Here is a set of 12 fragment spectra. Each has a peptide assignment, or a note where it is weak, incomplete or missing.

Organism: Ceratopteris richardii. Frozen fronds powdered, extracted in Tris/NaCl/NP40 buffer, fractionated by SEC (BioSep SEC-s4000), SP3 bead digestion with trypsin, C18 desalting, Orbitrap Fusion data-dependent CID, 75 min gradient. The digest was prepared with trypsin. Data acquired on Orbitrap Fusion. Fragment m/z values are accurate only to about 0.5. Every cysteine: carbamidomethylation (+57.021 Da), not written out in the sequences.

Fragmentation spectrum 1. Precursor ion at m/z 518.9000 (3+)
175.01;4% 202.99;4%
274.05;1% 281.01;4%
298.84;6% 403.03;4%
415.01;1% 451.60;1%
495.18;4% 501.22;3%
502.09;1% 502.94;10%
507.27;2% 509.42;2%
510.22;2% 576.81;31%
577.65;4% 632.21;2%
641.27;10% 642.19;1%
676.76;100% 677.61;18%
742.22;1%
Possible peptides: {"AMAEPDEEAEHGLR": "fairly confident"}
Calculated mass: 1553.6780 Da
Share of listed intensity explained: 72%
Backbone bonds with an ion: 4 of 13
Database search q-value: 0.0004
Matched peaks: b2+ 202.99 | b3+ 274.05 | b4+ 403.03 | y13+++ 495.18 | y10++ 576.81 | y11-H2O++ 632.21 | y11++ 641.27 | y12++ 676.76

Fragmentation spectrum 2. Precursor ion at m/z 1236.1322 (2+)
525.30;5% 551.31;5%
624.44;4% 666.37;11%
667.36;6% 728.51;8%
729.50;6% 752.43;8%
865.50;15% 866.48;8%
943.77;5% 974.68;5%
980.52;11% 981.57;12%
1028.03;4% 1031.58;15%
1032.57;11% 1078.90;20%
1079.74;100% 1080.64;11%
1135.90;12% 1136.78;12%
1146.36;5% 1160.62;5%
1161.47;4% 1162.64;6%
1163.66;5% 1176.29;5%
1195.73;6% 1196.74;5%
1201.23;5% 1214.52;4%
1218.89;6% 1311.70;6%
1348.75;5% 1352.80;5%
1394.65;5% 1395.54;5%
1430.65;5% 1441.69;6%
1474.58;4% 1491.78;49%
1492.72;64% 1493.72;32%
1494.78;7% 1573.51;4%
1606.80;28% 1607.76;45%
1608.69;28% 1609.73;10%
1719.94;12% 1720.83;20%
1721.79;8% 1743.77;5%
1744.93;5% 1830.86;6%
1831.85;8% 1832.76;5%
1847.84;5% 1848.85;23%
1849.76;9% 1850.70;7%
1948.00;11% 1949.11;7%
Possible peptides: {"SNIPIVQIDPSFEGMDGGPGSLIK": "confident"}
Calculated mass: 2470.2414 Da
Share of listed intensity explained: 31%
Backbone bonds with an ion: 11 of 23
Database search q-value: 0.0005
Matched peaks: b5+ 525.30 | b6+ 624.44 | y8+ 728.51 | b7+ 752.43 | b8+ 865.50 | b8+ 13C 866.48 | y10+ 974.68 | b9+ 980.52 | y11+ 1031.58 | y11+ 13C 1032.57 | y22++ 1135.90 | y12+ 1160.62 | y12+ 13C 1161.47 | b12+ 1311.70 | y14+ 1394.65 | y14+ 13C 1395.54 | y15+ 1491.78 | y16+ 1606.80 | y17+ 1719.94 | b16+ 1743.77 | b16+ 13C 1744.93 | y18-NH3+ 1830.86 | y18-NH3+ 13C 1831.85 | y18+ 1847.84

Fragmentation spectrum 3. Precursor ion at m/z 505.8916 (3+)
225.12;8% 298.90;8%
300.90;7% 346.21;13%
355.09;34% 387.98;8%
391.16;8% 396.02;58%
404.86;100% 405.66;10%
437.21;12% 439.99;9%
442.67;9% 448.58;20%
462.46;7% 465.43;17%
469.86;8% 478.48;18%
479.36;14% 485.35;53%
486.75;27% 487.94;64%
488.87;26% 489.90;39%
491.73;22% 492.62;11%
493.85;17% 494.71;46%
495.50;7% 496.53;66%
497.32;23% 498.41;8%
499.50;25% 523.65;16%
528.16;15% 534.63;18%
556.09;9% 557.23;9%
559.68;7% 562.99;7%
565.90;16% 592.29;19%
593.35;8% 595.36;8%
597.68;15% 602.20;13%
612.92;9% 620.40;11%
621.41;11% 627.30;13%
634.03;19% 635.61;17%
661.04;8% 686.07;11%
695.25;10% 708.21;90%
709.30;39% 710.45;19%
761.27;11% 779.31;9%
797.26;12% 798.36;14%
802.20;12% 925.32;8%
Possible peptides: {"HASGNQNVSMEDAR": "fairly confident"}
Calculated mass: 1514.6532 Da
Share of listed intensity explained: 22%
Backbone bonds with an ion: 5 of 13
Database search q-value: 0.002
Matched peaks: b7++ 355.09 | b8++ 404.86 | y4+ 489.90 | b6+ 595.36 | b12++ 635.61 | y6+ 708.21

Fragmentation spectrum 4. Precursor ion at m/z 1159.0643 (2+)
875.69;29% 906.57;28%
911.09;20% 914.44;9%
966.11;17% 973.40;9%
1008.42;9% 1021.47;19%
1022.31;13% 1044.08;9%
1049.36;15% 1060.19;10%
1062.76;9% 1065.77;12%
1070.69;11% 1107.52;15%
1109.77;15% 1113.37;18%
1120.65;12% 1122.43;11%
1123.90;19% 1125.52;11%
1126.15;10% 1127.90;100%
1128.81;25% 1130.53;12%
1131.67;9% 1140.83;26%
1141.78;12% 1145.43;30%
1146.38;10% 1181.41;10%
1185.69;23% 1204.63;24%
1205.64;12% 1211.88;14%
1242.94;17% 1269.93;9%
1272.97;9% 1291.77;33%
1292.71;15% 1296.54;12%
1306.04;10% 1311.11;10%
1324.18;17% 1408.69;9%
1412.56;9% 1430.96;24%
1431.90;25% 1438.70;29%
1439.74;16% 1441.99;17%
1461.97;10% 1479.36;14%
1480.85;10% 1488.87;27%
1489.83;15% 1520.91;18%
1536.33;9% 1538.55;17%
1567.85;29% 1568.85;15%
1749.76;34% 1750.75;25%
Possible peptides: {"GYYIAPTIFGNVDPSM(ox)EIWK": "fairly confident"}
Calculated mass: 2316.1137 Da
Share of listed intensity explained: 26%
Backbone bonds with an ion: 7 of 19
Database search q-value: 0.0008
Matched peaks: y15++ 875.69 | y7+ 906.57 | y16++ 911.09 | b9-H2O+ 1008.42 | y8+ 1021.47 | y8+ 13C 1022.31 | y9+ 1120.65 | y11+ 1291.77 | y11+ 13C 1292.71 | b12+ 1296.54 | y12+ 1438.70 | y12+ 13C 1439.74 | y15+ 1749.76 | y15+ 13C 1750.75

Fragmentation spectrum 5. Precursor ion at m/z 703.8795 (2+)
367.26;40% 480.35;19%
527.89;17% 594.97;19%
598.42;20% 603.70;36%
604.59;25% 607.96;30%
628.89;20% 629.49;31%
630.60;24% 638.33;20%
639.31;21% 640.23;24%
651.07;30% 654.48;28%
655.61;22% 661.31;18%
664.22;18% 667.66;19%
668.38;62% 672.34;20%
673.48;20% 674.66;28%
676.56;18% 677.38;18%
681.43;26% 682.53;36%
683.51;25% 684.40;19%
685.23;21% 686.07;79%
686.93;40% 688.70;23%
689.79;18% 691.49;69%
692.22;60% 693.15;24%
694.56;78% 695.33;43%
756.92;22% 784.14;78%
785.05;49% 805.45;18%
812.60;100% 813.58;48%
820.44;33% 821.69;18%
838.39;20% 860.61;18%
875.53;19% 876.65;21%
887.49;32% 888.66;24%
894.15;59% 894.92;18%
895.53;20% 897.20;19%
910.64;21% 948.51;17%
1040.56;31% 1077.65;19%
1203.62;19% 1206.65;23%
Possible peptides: {"SIEEQINLLYGK": "confident"}
Calculated mass: 1405.7453 Da
Share of listed intensity explained: 16%
Backbone bonds with an ion: 7 of 11
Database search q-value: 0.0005
Matched peaks: y3+ 367.26 | y4+ 480.35 | y10++ 603.70 | prec-H2O++ 694.56 | y7+ 820.44 | y8+ 948.51 | b9+ 1040.56 | y9+ 1077.65 | b10+ 1203.62 | y10+ 1206.65

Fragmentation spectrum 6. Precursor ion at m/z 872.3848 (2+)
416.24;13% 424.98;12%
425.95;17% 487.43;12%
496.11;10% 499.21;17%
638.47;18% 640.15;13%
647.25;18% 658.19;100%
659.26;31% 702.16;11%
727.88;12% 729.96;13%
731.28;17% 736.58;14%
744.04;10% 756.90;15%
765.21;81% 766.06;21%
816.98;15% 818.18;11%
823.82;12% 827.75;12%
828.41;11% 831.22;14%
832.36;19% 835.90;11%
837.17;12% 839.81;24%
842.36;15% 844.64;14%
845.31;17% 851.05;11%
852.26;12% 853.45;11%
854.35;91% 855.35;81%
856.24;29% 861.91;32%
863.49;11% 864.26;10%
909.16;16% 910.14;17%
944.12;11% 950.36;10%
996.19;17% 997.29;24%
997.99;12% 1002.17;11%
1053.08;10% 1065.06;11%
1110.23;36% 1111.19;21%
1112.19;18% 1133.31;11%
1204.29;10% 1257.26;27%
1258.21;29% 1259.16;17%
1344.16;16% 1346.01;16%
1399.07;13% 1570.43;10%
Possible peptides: {"DVGQSFNSDM(ox)SSQGLR": "confident"}
Calculated mass: 1742.7530 Da
Share of listed intensity explained: 21%
Backbone bonds with an ion: 8 of 15
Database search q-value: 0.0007
Matched peaks: y6+ 647.25 | b7-H2O+ 729.96 | y13++ 736.58 | y14++ 765.21 | prec-H2O++ 863.49 | y8+ 909.16 | b9+ 950.36 | y9+ 996.19 | y10+ 1110.23 | y10+ 13C 1111.19 | y11+ 1257.26

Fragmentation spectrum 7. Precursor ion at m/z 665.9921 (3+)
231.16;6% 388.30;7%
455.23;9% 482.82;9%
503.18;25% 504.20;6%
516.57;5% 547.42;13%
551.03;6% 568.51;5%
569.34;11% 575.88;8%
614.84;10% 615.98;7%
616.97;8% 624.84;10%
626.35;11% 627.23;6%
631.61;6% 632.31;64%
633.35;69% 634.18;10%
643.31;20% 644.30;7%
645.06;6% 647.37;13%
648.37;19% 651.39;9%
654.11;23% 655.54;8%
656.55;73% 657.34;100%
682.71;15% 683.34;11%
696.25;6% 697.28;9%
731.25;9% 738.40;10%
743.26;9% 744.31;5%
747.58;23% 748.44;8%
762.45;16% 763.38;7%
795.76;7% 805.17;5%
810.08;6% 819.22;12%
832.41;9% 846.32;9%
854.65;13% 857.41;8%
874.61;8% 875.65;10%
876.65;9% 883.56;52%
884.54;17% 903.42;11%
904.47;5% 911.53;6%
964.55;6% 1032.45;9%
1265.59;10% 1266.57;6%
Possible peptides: {"TEEIIAHVAEGDVEDVNR": "confident"}
Calculated mass: 1994.9545 Da
Share of listed intensity explained: 59%
Backbone bonds with an ion: 13 of 17
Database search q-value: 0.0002
Matched peaks: b2+ 231.16 | y3+ 388.30 | b4-H2O+ 455.23 | b9++ 482.82 | y4+ 503.18 | y4+ 13C 504.20 | b10++ 547.42 | b11++ 575.88 | y5+ 632.31 | b12++ 633.35 | b6+ 657.34 | b13++ 682.71 | y6+ 731.25 | b14-H2O++ 738.40 | b14++ 747.58 | y14++ 762.45 | b15++ 805.17 | y15-H2O++ 810.08 | y15++ 819.22 | y7+ 846.32 | b16++ 854.65 | y16-H2O++ 874.61 | y16++ 883.56 | y8+ 903.42 | y8+ 13C 904.47 | b17++ 911.53 | b9+ 964.55 | y9+ 1032.45 | b12+ 1265.59 | b12+ 13C 1266.57

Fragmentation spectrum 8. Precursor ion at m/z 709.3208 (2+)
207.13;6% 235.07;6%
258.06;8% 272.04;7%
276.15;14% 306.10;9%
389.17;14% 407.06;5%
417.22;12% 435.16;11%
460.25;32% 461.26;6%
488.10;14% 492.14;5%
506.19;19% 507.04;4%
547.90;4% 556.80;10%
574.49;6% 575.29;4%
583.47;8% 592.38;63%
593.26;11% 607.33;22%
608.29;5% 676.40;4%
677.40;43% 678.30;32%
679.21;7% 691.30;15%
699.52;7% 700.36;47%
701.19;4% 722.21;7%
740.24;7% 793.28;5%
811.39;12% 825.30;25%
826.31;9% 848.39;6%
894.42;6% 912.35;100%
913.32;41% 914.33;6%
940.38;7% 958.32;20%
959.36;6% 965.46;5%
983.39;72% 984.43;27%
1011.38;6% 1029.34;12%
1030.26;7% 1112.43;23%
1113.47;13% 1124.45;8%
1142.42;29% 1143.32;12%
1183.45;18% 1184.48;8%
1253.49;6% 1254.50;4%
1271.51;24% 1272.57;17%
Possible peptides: {"SFAEASM(ox)AM(ox)ALEK": "confident"}
Calculated mass: 1416.6265 Da
Share of listed intensity explained: 88%
Backbone bonds with an ion: 11 of 12
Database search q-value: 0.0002
Matched peaks: a2+ 207.13 | b2+ 235.07 | y2-H2O+ 258.06 | y2+ 276.15 | b3+ 306.10 | y3+ 389.17 | a4+ 407.06 | b4-H2O+ 417.22 | b4+ 435.16 | y4+ 460.25 | y4+ 13C 461.26 | b5-H2O+ 488.10 | y9++ 492.14 | b5+ 506.19 | b5+ 13C 507.04 | y10++ 556.80 | y11++ 592.38 | y5+ 607.33 | y5+ 13C 608.29 | y6+ 678.30 | y6+ 13C 679.21 | prec-H2O++ 700.36 | b7-H2O+ 722.21 | b7+ 740.24 | b8-H2O+ 793.28 | b8+ 811.39 | y7+ 825.30 | y7+ 13C 826.31 | y8-H2O+ 894.42 | y8+ 912.35 | y8+ 13C 913.32 | b9-H2O+ 940.38 | b9+ 958.32 | b9+ 13C 959.36 | y9-H2O+ 965.46 | y9+ 983.39 | y9+ 13C 984.43 | b10-H2O+ 1011.38 | b10+ 1029.34 | b10+ 13C 1030.26 | y10+ 1112.43 | y10+ 13C 1113.47 | b11-H2O+ 1124.45 | b11+ 1142.42 | b11+ 13C 1143.32 | y11+ 1183.45 | y11+ 13C 1184.48 | b12-H2O+ 1253.49 | b12-H2O+ 13C 1254.50 | b12+ 1271.51 | b12+ 13C 1272.57

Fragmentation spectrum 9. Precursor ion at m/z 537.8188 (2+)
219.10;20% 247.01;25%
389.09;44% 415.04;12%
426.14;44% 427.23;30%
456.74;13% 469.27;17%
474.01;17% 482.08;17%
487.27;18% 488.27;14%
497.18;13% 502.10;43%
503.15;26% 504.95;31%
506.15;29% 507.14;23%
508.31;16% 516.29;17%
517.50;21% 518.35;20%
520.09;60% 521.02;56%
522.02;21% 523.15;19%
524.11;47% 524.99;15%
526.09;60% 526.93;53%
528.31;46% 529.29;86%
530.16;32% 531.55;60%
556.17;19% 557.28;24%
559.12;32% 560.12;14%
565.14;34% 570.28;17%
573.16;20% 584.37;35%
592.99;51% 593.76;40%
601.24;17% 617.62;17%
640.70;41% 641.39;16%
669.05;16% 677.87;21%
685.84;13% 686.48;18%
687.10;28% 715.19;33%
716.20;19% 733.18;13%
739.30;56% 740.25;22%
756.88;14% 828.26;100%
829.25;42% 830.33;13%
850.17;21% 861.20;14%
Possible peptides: {"FVLNVLGQGK": "confident"}
Calculated mass: 1073.6233 Da
Share of listed intensity explained: 21%
Backbone bonds with an ion: 5 of 9
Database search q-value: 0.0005
Matched peaks: a2+ 219.10 | b2+ 247.01 | y4+ 389.09 | b4+ 474.01 | y5+ 502.10 | b5-NH3+ 556.17 | b5+ 573.16 | y6+ 601.24 | y7+ 715.19 | y7+ 13C 716.20 | y8+ 828.26 | y8+ 13C 829.25

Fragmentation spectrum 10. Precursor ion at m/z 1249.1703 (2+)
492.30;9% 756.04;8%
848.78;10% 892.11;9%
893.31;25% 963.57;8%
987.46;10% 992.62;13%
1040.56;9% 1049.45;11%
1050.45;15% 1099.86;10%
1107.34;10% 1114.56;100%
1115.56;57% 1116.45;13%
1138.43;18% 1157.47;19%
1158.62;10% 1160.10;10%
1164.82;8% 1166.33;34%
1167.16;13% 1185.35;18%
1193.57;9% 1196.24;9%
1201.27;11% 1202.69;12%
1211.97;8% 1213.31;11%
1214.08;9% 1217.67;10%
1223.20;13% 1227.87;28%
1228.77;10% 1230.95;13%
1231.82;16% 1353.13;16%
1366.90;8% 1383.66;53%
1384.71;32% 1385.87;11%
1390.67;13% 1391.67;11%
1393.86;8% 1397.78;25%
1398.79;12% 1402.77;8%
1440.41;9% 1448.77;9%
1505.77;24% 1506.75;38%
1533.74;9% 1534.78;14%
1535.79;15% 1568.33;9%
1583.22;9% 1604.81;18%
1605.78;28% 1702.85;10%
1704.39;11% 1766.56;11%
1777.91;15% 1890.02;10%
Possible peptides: {"GVQPLLDAVVDYLPSPIDLPTM(ox)K": "fairly confident"}
Calculated mass: 2496.3186 Da
Share of listed intensity explained: 42%
Backbone bonds with an ion: 8 of 22
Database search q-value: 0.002
Matched peaks: y4+ 492.30 | b9+ 893.31 | b10+ 992.62 | y20++ or b11+ 1107.34 | y10+ 1114.56 | y10+ 13C 1115.56 | y22-H2O++ 1211.97 | y11+ 1227.87 | y11+ 13C 1228.77 | b13+ 1383.66 | b13+ 13C 1384.71 | y12+ 1390.67 | y12+ 13C 1391.67 | y13+ 1505.77 | y14+ 1604.81 | b17+ 1777.91 | y17+ 1890.02

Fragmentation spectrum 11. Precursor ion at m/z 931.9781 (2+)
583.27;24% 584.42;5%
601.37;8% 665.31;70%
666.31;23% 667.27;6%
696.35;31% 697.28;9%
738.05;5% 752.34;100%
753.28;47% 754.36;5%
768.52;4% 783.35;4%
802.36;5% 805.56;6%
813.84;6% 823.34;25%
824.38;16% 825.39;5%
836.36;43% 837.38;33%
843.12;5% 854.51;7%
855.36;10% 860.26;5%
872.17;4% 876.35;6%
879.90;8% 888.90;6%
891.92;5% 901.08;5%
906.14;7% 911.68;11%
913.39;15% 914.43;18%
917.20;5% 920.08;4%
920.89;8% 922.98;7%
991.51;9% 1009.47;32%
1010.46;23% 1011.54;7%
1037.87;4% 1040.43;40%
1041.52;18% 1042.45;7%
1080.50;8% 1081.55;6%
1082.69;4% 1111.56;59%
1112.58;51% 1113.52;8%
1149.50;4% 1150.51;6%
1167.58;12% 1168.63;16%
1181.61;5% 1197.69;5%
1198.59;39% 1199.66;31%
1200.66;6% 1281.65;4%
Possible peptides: {"(ac)-AEVQLLSAWASPFVM(ox)R": "confident"}
Calculated mass: 1861.9397 Da
Share of listed intensity explained: 69%
Backbone bonds with an ion: 7 of 15
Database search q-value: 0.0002
Matched peaks: b5+ 583.27 | y5+ 665.31 | y5+ 13C 666.31 | b6+ 696.35 | b6+ 13C 697.28 | y6+ 752.34 | y6+ 13C 753.28 | b7+ 783.35 | y7+ 823.34 | y7+ 13C 824.38 | b8+ 854.51 | prec-H2O++ 922.98 | y8-H2O+ 991.51 | y8+ 1009.47 | y8+ 13C 1010.46 | b9+ 1040.43 | b9+ 13C 1041.52 | y9+ 1080.50 | y9+ 13C 1081.55 | b10+ 1111.56 | b10+ 13C 1112.58 | y10-H2O+ 1149.50 | y10-NH3+ 1150.51 | y10+ 1167.58 | b11-NH3+ 1181.61 | b11+ 1198.59 | b11+ 13C 1199.66

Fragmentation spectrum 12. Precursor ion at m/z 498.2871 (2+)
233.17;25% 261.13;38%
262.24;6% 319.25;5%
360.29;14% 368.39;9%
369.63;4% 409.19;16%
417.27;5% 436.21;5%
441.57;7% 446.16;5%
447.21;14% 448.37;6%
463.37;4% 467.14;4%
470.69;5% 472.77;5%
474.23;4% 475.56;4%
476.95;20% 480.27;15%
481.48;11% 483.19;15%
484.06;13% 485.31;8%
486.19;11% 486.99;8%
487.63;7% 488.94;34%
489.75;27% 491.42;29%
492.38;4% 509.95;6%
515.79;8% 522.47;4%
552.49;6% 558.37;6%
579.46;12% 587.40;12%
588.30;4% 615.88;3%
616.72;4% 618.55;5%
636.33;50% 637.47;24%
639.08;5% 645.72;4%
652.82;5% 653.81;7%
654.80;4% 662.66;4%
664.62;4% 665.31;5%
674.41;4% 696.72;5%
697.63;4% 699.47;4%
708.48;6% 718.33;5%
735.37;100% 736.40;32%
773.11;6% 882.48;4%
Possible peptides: {"LFVGGLSFR": "tentative", "LFVGGISFR": "tentative"}
The I/L forms fit the peaks equally well.
Matched peaks (top candidate): a2+ 233.17 | b2+ 261.13 | b3+ 360.29 | y7++ 368.39 | y3+ 409.19 | b4+ 417.27 | b5+ 474.23 | prec-H2O++ 488.94 | y5+ 579.46 | b6+ 587.40 | b6+ 13C 588.30 | y6+ 636.33 | y6+ 13C 637.47 | b7+ 674.41 | y7-NH3+ 718.33 | y7+ 735.37 | y7+ 13C 736.40 | y8+ 882.48